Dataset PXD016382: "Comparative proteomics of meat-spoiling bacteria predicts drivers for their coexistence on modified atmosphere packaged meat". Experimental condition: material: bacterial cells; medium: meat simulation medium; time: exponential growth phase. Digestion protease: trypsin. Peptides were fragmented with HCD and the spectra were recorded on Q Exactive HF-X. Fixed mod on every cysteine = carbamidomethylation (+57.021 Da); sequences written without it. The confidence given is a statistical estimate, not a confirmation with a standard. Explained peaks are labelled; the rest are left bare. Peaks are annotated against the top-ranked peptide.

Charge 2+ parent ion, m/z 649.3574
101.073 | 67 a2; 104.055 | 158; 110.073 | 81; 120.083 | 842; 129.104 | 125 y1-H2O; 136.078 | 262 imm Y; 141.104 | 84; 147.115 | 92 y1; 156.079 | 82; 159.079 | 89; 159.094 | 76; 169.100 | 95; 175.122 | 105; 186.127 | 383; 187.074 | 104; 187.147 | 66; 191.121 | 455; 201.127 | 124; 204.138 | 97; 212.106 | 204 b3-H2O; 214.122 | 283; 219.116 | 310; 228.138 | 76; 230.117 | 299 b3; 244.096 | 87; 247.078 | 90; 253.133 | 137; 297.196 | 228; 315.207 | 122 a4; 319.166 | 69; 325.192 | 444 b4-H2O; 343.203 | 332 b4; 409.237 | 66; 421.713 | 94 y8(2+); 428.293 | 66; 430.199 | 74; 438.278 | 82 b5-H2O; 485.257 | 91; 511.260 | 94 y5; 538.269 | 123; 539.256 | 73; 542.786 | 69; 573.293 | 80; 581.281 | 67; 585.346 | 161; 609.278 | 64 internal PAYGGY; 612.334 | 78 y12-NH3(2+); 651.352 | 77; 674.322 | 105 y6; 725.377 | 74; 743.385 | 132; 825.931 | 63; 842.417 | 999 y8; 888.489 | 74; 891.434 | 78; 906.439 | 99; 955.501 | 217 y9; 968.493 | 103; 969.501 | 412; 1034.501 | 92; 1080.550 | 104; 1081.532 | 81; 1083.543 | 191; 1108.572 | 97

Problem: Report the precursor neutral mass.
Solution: With 1.00728 as the proton mass, (m/z − 1.00728) × 2 = 1296.700 Da.

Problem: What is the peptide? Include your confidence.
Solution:
- GATIIPAYGGYSK (prob. 0.90)

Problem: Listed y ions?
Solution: y1, y5, y6, y8 and y9.

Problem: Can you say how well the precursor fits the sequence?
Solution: The calculated m/z is 649.3430, so the error is +22.2 ppm.

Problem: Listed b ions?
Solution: b3 and b4.